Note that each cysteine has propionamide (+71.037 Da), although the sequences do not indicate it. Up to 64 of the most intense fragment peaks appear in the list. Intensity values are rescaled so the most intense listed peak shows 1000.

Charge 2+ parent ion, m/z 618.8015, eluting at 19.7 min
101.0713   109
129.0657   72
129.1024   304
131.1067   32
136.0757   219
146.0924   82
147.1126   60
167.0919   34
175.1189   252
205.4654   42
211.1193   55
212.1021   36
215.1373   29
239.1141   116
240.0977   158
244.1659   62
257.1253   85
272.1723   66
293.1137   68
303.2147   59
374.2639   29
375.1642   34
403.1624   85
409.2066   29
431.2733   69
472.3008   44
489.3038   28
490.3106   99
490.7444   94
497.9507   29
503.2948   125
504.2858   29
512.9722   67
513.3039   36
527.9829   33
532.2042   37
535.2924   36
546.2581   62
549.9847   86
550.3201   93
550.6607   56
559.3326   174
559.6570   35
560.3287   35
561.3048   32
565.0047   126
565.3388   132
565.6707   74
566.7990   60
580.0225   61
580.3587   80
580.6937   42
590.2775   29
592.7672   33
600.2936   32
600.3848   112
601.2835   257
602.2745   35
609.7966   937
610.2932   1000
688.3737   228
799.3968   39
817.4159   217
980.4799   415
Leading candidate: QQYEEQQKR
Confidence in the match: 0.99
Also possible: n/a
Mass error: -0.8 ppm; Intensity explained: 60%; From protein: Zinc finger protein 609 (ZNF609, O15014); Organism: Homo sapiens
Interpreted peaks: y1 (175.1189), y2 (303.2147), y3 (431.2733), y4 (559.3326), y5 (688.3737), y6 (817.4159), y7 (980.4799), y7^2 (490.7444), b2 (257.1253), y8-NH3^2 (546.2581), b2-H2O (239.1141), b2-NH3 (240.0977), b3-NH3 (403.1624), b4-NH3 (532.2042), a1 (101.0713), prec-H2O^2 (609.7966), prec-NH3^2 (610.2932), int YE (293.1137), immonium Y (136.0757)

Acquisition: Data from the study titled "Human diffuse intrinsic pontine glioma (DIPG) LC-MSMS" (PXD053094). Species: Homo sapiens. Sample conditions: material: anti-Flag immunoprecipitate from whole-cell lysate; extract: Flag affinity pull-down, SDS-PAGE gel bands. Protein cleavage by trypsin. The fragmentation method was HCD, and the measurements were made on Q Exactive HF.